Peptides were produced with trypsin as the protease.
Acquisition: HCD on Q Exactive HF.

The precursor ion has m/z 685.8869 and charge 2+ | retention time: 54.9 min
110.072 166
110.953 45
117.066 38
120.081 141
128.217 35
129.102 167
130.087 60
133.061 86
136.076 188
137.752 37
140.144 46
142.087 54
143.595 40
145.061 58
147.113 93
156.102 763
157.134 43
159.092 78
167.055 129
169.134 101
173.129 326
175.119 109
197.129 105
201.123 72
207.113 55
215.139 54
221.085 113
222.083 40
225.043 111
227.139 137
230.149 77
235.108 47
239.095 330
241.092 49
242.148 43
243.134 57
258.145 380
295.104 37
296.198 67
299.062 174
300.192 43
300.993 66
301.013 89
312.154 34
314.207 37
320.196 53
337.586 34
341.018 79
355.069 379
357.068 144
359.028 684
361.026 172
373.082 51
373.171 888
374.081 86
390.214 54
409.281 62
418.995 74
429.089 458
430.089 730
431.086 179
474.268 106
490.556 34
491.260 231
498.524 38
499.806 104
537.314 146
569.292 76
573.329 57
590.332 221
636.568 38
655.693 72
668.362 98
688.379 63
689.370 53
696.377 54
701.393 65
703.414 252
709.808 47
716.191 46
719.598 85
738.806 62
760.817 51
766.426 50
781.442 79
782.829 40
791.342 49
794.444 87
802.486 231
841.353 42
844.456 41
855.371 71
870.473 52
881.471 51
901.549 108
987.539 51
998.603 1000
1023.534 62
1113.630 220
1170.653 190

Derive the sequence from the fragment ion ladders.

The precursor is at m/z 685.8869, its charge is 2+, and its neutral mass is 1369.759 Da.

y ladder (C-terminus first), start = water + proton (19.018):
y1 147.113: +128.095 = K
y3 390.214: +243.101 = possibly D + Q, or E + N, or G + W
y4 491.260: +101.046 = T
y5 590.332: +99.072 = V
y6 703.414: +113.082 = L/I
y7 802.486: +99.072 = V
y8 901.549: +99.063 = V
y9 998.603: +97.054 = P
y10 1113.630: +115.027 = D
y11 1170.653: +57.023 = G
From: last y ion; to: whole peptide (MH+); difference: 200.11 = possibly L/I + S, or T + V

b series read N-terminus first; origin at a proton (1.007):
b2 258.145: +257.138 = possibly E + K, or R + T
b3 373.171: +115.026 = D
b5 569.292: +196.121 = possibly P + V
b6 668.362: +99.070 = V
b7 781.442: +113.080 = L/I

What the steps support is (200.11 Da)GDPVVLVT(243.101 Da)K; they leave the rest open. Leu and Ile weigh the same, so both are written L.

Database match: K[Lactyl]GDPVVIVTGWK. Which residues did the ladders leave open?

200.11: K[Lactyl], 200.116 by calculation
243.101: GW, 243.101 by calculation
Calculated mass 1369.761 Da; observed 1369.759 Da.

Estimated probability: 90%
Fragment assignments: y1-H2O 129.102; y1-NH3 130.087; y1 147.113; W immonium 159.092; a1 173.129; a2 230.149; b2 258.145; int. PVV 296.198; int. DPV 312.154; int. IVT 314.207; b3 373.171; y3 390.214; int. PVVI 409.281; y4 491.260; y9^2 499.806; b5 569.292; y5 590.332; b6 668.362; y6 703.414; b7 781.442; y7 802.486; y8 901.549; y9 998.603; y10 1113.630; y11 1170.653